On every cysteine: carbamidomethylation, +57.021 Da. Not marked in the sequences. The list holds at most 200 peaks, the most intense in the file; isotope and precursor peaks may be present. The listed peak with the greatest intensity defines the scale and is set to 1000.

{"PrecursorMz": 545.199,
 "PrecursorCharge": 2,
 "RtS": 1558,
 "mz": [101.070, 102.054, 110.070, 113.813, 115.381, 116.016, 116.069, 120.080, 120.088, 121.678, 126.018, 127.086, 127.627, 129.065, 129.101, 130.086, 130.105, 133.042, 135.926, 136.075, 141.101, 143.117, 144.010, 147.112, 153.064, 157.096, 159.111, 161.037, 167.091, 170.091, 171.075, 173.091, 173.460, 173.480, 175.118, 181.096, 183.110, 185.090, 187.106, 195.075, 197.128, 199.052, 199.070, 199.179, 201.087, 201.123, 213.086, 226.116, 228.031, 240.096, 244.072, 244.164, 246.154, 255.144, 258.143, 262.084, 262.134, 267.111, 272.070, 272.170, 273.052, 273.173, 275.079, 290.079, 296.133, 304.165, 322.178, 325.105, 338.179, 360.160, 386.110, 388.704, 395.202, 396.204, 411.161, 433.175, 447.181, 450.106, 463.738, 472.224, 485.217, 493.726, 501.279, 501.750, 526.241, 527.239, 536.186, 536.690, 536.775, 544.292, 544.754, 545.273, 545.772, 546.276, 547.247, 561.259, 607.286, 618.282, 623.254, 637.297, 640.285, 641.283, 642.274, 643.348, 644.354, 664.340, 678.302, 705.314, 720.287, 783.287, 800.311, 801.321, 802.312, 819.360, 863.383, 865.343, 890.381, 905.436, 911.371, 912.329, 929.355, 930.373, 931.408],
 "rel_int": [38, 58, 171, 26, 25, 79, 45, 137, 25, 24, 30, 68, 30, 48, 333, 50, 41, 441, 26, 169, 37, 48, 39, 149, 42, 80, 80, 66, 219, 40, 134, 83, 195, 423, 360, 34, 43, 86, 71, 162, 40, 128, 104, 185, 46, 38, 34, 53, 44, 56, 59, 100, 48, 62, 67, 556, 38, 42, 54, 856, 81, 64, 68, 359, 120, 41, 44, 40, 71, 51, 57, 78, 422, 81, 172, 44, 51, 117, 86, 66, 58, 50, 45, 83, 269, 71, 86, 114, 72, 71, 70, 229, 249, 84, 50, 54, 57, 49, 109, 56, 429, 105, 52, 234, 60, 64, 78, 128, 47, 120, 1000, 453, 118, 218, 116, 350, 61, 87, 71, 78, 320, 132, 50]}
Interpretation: CECNMGYR [99%]
Modified residues: only the fixed ones | Formula: C41H64N14O15S3 | Calculated monoisotopic mass: 1088.3838 Da | Intensity explained: 38% | Cleavages seen: 7 of 7 | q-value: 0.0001 | Measured neutral mass: 1088.383 Da | Residues the ladder does not order: none
Peaks accounted for:
- 102.054: Imm-E
- 133.042: a1
- 136.075: Imm-Y
- 175.118: y1
- 262.084: a2
- 272.070: b2-H2O
- 290.079: b2
- 338.179: y2
- 395.202: y3
- 396.204: y3 M+1
- 450.106: b3
- 526.241: y4
- 527.239: y4 M+1
- 536.186: p-H2O++
- 536.690: p-H2O++ M+1
- 623.254: y5-NH3
- 640.285: y5
- 641.283: y5 M+1
- 783.287: y6-NH3
- 800.311: y6
- 801.321: y6 M+1
- 912.329: y7-NH3
- 929.355: y7

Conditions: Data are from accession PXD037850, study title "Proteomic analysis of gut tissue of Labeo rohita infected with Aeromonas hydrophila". The sample derives from Labeo rohita. Protein cleavage by trypsin. The measurements used Orbitrap Fusion as the mass spectrometer and HCD for fragmentation.